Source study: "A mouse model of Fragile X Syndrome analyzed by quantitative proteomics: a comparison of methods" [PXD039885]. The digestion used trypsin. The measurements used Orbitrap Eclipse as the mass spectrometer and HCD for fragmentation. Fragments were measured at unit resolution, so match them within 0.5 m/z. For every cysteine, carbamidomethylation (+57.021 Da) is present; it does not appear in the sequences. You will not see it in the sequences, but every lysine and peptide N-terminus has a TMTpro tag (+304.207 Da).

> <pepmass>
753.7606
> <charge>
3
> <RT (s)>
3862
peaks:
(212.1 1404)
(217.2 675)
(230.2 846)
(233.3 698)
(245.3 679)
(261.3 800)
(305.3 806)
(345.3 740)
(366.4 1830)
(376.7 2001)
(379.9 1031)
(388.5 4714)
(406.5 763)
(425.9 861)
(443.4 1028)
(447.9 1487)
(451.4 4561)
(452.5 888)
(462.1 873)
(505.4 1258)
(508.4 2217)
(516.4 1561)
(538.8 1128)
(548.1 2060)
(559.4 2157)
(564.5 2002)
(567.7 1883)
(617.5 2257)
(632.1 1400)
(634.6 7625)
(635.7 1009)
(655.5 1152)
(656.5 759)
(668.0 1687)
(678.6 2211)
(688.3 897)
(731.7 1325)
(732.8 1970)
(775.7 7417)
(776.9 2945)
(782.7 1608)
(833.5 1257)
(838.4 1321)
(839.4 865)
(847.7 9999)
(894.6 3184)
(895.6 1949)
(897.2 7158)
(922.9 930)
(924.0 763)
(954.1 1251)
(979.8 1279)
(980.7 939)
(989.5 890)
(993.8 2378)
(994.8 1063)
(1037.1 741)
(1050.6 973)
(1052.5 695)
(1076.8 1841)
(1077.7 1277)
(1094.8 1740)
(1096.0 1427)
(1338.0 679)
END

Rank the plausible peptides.
TVEPYVTWGFPNLK 0.99

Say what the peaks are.
  451.4 y1
  564.5 y2
  678.6 y3
  775.7 y4
  388.5 y4^2
  922.9 y5
  462.1 y5^2
  979.8 y6
  406.5 b1
  505.4 b2
  634.6 b3
  894.6 b5
  993.8 b6
  1094.8 b7
  548.1 b7^2
  1338.0 b9
  632.1 b8-H2O^2
  782.7 b11-H2O^2
  452.5 y1+i
  635.7 b3+i
  776.9 y4+i
  895.6 b5+i
  980.7 y6+i
  994.8 b6+i
  1096.0 b7+i